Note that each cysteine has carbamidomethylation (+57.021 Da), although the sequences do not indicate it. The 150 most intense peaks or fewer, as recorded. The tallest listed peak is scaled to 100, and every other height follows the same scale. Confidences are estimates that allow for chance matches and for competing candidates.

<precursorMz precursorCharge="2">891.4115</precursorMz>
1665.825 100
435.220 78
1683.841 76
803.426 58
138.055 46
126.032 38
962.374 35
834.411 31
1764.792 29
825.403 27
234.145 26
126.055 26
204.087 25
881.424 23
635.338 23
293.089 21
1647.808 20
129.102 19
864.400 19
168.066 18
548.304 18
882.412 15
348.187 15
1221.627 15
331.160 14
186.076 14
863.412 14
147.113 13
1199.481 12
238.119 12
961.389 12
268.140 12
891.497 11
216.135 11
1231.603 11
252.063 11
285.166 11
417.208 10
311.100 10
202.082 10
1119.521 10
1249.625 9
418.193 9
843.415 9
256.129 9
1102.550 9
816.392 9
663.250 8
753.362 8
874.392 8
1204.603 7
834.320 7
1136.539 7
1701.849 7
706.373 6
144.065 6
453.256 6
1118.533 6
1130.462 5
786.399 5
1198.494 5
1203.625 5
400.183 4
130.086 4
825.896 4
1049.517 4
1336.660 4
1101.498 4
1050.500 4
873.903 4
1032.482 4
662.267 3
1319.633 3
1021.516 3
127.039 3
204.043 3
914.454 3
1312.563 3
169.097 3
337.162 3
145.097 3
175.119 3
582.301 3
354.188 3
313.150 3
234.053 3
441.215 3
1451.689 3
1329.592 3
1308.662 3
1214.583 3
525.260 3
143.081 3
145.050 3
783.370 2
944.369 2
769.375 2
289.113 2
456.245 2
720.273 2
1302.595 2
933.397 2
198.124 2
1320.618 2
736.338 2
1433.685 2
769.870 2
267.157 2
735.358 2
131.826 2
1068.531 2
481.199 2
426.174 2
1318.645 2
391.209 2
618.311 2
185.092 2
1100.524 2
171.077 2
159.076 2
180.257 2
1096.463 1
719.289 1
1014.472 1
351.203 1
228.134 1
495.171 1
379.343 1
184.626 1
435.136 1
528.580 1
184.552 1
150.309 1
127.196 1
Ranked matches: {"QRS(ph)VEGNQPASISNSK": "99%"}
Modified residues: phosphorylation on S3
Formula: C68H117N24O30P
Theoretical neutral mass: 1780.8105 Da
Precursor mass error: -1.2 ppm
Matched intensity: 44%
Bonds covered: 11 of 15
Residues the ladder does not order: Q1-R2, S3-V4, G6-Q8
Peaks accounted for: 147.11 (y(1)), 234.15 (y(2)), 348.19 (y(3)), 435.22 (y(4)), 548.30 (y(5)), 635.34 (y(6)), 706.37 (y(7)), 803.43 (y(8)), 1102.55 (y(11)), 1231.60 (y(12)), 285.17 (b(2)), 129.10 (y(1)-H2O), 130.09 (y(1)-NH3), 216.14 (y(2)-H2O), 331.16 (y(3)-NH3), 417.21 (y(4)-H2O), 418.19 (y(4)-NH3), 618.31 (y(6)-NH3), 786.40 (y(8)-NH3), 914.45 (y(9)-NH3), 267.16 (b(2)-H2O), 268.14 (b(2)-NH3), 354.19 (b(3)-H3PO4), 435.14 (b(3)-NH3), 453.26 (b(4)-H3PO4), 582.30 (b(5)-H3PO4), 662.27 (b(5)-H2O), 663.25 (b(5)-NH3), 719.29 (b(6)-H2O), 720.27 (b(6)-NH3), 753.36 (b(7)-H3PO4), 834.32 (b(7)-NH3), 881.42 (b(8)-H3PO4), 961.39 (b(8)-H2O), 962.37 (b(8)-NH3), 441.22 (b(8)-H3PO4 2+), 481.20 (b(8)-H2O 2+), 1049.52 (b(10)-H3PO4), 1130.46 (b(10)-NH3), 525.26 (b(10)-H3PO4 2+), 1136.54 (b(11)-H3PO4), 1249.63 (b(12)-H3PO4), 1329.59 (b(12)-H2O), 1336.66 (b(13)-H3PO4), 769.38 (b(15)-H3PO4 2+), 882.41 (precursor-H2O 2+), 159.08 (internal-AS), 169.10 (internal-PA), 202.08 (internal-SN), 238.12 (internal-PAS-H2O), 256.13 (internal-PAS), 289.11 (internal-SNS), 400.18 (internal-VEGN), 456.25 (internal-PASIS), 769.87 (b(15)-H3PO4 2+ M+1)

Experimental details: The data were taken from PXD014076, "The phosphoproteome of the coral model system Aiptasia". Sampled organism(s): Exaiptasia diaphana. The sample: material: whole anemones; extract: TiO2 phosphopeptide enrichment after high pH fractionation. The proteins underwent trypsin digestion. The software merged each recognised isotope cluster into one peak at charge 1.